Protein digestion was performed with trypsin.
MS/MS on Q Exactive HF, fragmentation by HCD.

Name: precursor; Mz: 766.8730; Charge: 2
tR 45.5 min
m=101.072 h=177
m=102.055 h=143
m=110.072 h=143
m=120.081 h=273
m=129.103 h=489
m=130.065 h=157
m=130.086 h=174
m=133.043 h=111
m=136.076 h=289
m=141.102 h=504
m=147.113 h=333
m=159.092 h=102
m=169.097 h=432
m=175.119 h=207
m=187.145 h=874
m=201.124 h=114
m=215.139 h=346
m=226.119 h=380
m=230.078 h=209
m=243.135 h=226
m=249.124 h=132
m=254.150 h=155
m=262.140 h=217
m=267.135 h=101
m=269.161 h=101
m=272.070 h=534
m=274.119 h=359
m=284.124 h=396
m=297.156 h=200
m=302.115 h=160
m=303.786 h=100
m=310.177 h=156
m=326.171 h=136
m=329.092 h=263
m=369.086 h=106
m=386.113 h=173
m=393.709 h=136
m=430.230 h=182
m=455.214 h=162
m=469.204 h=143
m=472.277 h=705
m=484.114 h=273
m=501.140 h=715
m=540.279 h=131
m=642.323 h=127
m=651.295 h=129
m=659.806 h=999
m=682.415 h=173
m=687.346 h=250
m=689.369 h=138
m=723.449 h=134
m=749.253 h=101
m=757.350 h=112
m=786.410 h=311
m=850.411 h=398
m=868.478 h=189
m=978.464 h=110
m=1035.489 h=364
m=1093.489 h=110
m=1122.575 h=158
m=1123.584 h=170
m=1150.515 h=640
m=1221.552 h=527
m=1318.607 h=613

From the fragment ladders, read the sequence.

Neutral precursor mass: 1531.731 Da, from m/z 766.8730 at charge 2+.

Series: y; read from: C-terminus; start: water plus a proton (19.018):
y1 175.119: +156.101 = R
y? 540.279: +365.160 = residues left unassigned
y? 687.346: +147.067 = F
y? 850.411: +163.065 = Y
y? 978.464: +128.053 = Q
y? 1035.489: +57.025 = G
y? 1150.515: +115.026 = D
y? 1221.552: +71.037 = A
y? 1318.607: +97.055 = P
Gap between the last y ion and the whole peptide (MH+): 214.13 = a gap that may be L/I + T (this step gives no order)

The steps fix [214.13 Da]PADGQYF[365.160 Da]R, where a mass stands for residues that they leave open.

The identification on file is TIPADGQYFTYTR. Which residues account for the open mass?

TI weighs 214.132, for the gap of 214.13.
TYT weighs 365.159, for the gap of 365.160.
Whole peptide: calculated 1531.731 Da, measured 1531.731.

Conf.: near certain, 99%
Assigned peaks: 101.072 = immonium Q, 120.081 = immonium F, 136.076 = immonium Y, 175.119 = y1, 187.145 = a2, 215.139 = b2, 284.124 = PAD internal, 469.204 = PADGQ internal, 540.279 = y4, 651.295 = y11-NH3(2+), 659.806 = y11(2+), 687.346 = y5, 850.411 = y6, 978.464 = y7, 1035.489 = y8, 1150.515 = y9, 1221.552 = y10, 1318.607 = y11